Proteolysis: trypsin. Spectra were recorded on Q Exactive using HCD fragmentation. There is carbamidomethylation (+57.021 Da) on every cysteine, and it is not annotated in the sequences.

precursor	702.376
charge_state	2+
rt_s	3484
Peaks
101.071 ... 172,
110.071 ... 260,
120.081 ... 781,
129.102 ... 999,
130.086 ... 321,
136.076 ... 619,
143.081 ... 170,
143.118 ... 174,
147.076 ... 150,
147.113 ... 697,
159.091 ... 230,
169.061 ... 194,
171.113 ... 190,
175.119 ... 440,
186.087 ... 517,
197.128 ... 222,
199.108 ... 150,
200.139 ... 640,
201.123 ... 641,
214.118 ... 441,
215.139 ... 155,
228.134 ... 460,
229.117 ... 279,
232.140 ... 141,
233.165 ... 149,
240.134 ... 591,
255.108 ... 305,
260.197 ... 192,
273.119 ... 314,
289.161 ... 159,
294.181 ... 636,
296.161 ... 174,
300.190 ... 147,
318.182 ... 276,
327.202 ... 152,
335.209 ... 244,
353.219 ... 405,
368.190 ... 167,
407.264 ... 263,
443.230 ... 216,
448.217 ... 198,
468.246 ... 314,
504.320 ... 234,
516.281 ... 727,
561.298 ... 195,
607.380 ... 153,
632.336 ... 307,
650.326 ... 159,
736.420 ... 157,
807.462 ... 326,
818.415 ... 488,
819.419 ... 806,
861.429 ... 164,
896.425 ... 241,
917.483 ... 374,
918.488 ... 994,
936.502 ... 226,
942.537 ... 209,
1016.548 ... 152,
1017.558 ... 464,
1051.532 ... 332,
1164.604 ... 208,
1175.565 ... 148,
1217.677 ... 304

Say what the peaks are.
147.113 y(1) | 294.181 y(2) | 407.264 y(3) | 607.380 y(5) | 736.420 y(6) | 807.462 y(7) | 936.502 y(8) | 1051.532 y(9) | 1164.604 y(10) | 240.134 b(2) | 353.219 b(3) | 468.246 b(4) | 129.102 y(1)-18 | 130.086 y(1)-17 | 918.488 y(8)-18 | 335.209 b(3)-18 | 101.071 immonium Q | 120.081 immonium F

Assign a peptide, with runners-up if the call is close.
#1 (-17.03)-QKLDEAESIIFK [99%]

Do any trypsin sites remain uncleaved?
1 left uncut: after K2.

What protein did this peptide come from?
Riboflavin kinase (PSYICH_LOCUS2829, A0A9P0CFX1), residues 129 to 140.